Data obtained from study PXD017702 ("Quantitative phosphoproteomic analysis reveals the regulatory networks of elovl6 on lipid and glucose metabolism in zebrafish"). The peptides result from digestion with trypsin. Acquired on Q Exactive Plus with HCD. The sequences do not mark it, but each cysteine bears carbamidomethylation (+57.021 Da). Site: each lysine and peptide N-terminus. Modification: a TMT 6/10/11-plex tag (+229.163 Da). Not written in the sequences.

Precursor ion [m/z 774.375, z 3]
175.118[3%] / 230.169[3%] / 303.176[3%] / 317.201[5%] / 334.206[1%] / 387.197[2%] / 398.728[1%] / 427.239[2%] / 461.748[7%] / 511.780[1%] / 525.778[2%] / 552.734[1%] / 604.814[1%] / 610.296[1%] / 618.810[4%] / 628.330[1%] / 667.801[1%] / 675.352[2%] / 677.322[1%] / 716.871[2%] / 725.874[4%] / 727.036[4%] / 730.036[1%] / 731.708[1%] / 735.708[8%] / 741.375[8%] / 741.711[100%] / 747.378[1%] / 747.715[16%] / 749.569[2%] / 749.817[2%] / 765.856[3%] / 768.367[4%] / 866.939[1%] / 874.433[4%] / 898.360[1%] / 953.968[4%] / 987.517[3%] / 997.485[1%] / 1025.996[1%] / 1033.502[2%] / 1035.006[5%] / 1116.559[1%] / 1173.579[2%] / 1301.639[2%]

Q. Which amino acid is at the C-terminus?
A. Arginine (R).

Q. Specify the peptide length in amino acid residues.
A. 19 residues.

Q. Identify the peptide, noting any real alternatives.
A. SPPREGS[Phospho]QGELTPANSQTR
Reliability: confident, 99%

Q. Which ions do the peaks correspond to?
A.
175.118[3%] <y1> / 230.169[3%] <whole tag> / 303.176[3%] <?> / 317.201[5%] <b1> / 334.206[1%] <b4++> / 387.197[2%] <y7++> / 398.728[1%] <b5++> / 427.239[2%] <b6++> / 461.748[7%] <b7-H3PO4++> / 511.780[1%] <?> / 525.778[2%] <b8-H3PO4++> / 552.734[1%] <?> / 604.814[1%] <?> / 610.296[1%] <?> / 618.810[4%] <b10-H3PO4++> / 628.330[1%] <?> / 667.801[1%] <b10++> / 675.352[2%] <b11-H3PO4++> / 677.322[1%] <?> / 716.871[2%] <?> / 725.874[4%] <b12-H3PO4++> / 727.036[4%] <?> / 730.036[1%] <?> / 731.708[1%] <?> / 735.708[8%] <?> / 741.375[8%] <?> / 741.711[100%] <p-H3PO4+++> / 747.378[1%] <?> / 747.715[16%] <?> / 749.569[2%] <?> / 749.817[2%] <?> / 765.856[3%] <b12-H2O++> / 768.367[4%] <p-H2O+++> / 866.939[1%] <b15-H3PO4++> / 874.433[4%] <y8> / 898.360[1%] <?> / 953.968[4%] <y18-H3PO4++> / 987.517[3%] <y9> / 997.485[1%] <?> / 1025.996[1%] <?> / 1033.502[2%] <?> / 1035.006[5%] <?> / 1116.559[1%] <y10> / 1173.579[2%] <y11> / 1301.639[2%] <y12>

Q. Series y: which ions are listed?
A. y1, y7, y8, y9, y10, y11 and y12.

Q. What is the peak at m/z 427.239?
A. The ion observed at m/z 427.239 is b6++. It represents the first 6 residues (SPPREG), charge 2+.

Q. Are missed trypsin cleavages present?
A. No cut occurred after R4, so the count is 1.

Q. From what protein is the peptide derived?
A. COP9 signalosome complex subunit 1 (gps1, A0A8M9Q1J0), residues 523 to 541.